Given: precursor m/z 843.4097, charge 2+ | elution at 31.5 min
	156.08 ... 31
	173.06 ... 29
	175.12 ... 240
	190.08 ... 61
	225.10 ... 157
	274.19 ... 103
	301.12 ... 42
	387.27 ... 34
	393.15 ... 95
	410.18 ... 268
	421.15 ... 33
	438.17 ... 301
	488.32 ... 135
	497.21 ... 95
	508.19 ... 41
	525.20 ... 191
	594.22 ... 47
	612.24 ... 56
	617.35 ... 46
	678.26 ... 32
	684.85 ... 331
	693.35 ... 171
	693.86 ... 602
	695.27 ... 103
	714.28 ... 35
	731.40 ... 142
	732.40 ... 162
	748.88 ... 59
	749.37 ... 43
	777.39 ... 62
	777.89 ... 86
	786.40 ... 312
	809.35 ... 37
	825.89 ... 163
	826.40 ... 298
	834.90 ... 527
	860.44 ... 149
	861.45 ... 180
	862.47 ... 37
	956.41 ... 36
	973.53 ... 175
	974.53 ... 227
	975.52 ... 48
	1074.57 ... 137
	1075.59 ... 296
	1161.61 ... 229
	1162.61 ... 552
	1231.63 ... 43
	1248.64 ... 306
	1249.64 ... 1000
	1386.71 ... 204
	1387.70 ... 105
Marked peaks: [(175.12, "y1 +R"), (274.19, "y2 +V"), (387.27, "y3 +I"), (488.32, "y4 +T"), (617.35, "y5 +E"), (731.40, "y6 +N"), (860.44, "y7 +E"), (973.53, "y8 +L"), (1074.57, "y9 +T"), (1161.61, "y10 +S"), (1248.64, "y11 +S"), (693.35, "y12^2 +H"), (173.06, "b2 +DG"), (301.12, "b3 +Q"), (438.17, "b4 +H"), (525.20, "b5 +S"), (612.24, "b6 +S"), (748.88, "y13-17^2"), (777.39, "y14-17^2"), (421.15, "b4-17"), (594.22, "b6-18"), (695.27, "b7-18"), (809.35, "b8-17"), (410.18, "a4"), (497.21, "a5"), (834.90, "parent-17^2"), (225.10, "HS internal"), (777.89, "y14-17^2 M+1")]
Candidate: DGQHSSTLENETIVR
Chance of being right: 99%
PTMs: none; Calculated monoisotopic mass: 1684.8016 Da; Precursor error: +1.9 ppm; Matched intensity: 45%; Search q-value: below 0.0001; Species: Amycolatopsis mediterranei; Measured neutral mass: 1684.805 Da

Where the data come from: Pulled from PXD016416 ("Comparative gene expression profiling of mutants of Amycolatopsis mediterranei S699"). Taxonomy: Amycolatopsis mediterranei S699. The sample: material: cells. Digestion protease: trypsin. Instrument = Q Exactive.